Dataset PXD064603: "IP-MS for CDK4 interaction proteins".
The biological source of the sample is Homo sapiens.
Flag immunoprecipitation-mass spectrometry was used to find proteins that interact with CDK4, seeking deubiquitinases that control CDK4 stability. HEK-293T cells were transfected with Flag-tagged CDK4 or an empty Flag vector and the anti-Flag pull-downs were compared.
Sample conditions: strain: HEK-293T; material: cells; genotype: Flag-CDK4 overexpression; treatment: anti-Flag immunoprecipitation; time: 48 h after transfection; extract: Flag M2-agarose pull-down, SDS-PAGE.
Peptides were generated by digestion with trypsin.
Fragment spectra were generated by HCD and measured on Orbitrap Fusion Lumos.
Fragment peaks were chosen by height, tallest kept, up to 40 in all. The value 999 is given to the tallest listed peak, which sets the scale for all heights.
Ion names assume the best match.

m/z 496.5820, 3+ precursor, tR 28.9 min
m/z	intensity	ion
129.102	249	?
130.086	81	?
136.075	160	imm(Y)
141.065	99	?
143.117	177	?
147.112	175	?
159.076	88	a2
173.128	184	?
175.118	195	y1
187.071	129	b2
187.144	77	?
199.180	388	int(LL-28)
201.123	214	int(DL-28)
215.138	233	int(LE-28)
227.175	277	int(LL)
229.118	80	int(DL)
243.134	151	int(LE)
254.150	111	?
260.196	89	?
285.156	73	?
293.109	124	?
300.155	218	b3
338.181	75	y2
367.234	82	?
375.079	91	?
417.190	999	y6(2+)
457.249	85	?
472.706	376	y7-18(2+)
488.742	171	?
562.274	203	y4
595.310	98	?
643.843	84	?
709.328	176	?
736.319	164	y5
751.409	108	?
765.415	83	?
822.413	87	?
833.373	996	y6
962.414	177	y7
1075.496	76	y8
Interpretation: ADLLLEPC[Propionamide]SHYR (probable, 90%)
Theoretical neutral mass: 1486.7238 Da; Share of listed intensity explained: 67%; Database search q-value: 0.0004; Source protein: Myosin-14 (MYH14, Q7Z406); Location: 317-328; Observed mass: 1486.724 Da; Stretches of unproven order: A1-D2, S9-H10